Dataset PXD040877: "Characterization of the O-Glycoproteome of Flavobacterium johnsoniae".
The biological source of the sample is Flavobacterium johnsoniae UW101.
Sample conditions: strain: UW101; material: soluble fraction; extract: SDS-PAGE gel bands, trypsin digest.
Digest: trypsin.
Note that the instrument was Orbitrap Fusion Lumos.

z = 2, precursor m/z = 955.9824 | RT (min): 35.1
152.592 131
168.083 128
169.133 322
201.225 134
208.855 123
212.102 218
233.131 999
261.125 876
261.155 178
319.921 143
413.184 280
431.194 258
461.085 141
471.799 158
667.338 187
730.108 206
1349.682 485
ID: M(ox)ISTLPNVMQLYDKNK
Estimated probability: 90%
Mods: oxidation on M1
Elemental formula: C83H139N21O26S2
Intensity explained: 64%
Bond coverage: 4 of 15
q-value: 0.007
Protein match: beta-N-acetylhexosaminidase (Fjoh_4819, A5FAE4)
Measured neutral mass: 1909.950 Da
Order not fixed by the main ion series: M1-I2, S3-L5, P6-L11, Y12-K14, N15-K16
Peak annotations: 261.155: y2, 667.338: y5, 1349.682: y11, 261.125: b2, 431.194: b4-H2O, 233.131: a2, 212.102: internal PN